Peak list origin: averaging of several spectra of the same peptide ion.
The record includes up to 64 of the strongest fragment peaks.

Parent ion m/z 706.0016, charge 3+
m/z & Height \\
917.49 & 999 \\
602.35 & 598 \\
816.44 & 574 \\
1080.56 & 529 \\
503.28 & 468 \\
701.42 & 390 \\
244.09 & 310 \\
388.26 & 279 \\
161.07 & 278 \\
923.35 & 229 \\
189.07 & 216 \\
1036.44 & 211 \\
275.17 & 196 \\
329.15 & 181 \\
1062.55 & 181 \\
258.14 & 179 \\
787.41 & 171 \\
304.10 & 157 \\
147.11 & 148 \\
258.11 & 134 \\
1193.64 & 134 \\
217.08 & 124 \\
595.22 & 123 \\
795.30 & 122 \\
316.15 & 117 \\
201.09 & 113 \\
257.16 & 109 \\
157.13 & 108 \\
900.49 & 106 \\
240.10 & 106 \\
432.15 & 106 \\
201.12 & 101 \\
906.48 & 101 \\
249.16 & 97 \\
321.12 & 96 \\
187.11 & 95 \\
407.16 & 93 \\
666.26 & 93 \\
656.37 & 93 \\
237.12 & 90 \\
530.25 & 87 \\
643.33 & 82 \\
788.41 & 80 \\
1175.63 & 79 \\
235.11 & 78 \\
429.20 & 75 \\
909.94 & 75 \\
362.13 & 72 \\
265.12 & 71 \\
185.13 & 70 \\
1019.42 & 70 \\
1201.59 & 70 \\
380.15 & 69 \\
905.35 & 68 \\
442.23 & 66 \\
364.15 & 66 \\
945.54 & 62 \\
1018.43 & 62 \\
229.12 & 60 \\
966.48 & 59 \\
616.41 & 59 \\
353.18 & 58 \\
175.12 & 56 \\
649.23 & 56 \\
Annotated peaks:
147.11,y1
161.07,a2
189.07,b2
201.09,internal-AE
201.12,internal-DL-28
217.08,internal-TD
229.12,internal-DL
235.11,internal-YA
237.12,internal-YT-28
240.10,internal-EQ-18
244.09,internal-DQ
257.16,y2-18
258.11,internal-EQ
258.14,y2-17
265.12,internal-YT
275.17,y2
304.10,b3
316.15,internal-TDV
329.15,internal-AEQ
362.13,internal-YTD-18
364.15,internal-YAE
380.15,internal-YTD
388.26,y3
407.16,internal-DQY
429.20,internal-DVVD
432.15,b4
442.23,internal-AEQL
503.28,y4
595.22,b5
602.35,y5
649.23,b6-17
666.26,b6
701.42,y6
795.30,b7
905.35,b8-18
917.49,y8
923.35,b8
1018.43,b9-18
1019.42,b9-17
1036.44,b9
1062.55,y9-18
1080.56,y9
1175.63,y10-18
1193.64,y10
Possible identities:
* GMDQYAEQLYTDVVDLQK | 0.99
Mods: none; Elemental formula: C92H142N22O33S; Calculated monoisotopic mass: 2114.9830 Da; From protein: Iron uptake system component EfeO (efeO, P0AB24); Residues: 231-248; Order taken from the database: G1-M2, T11-D12

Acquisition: The sample comes from Escherichia coli. Fragment ions were generated by HCD.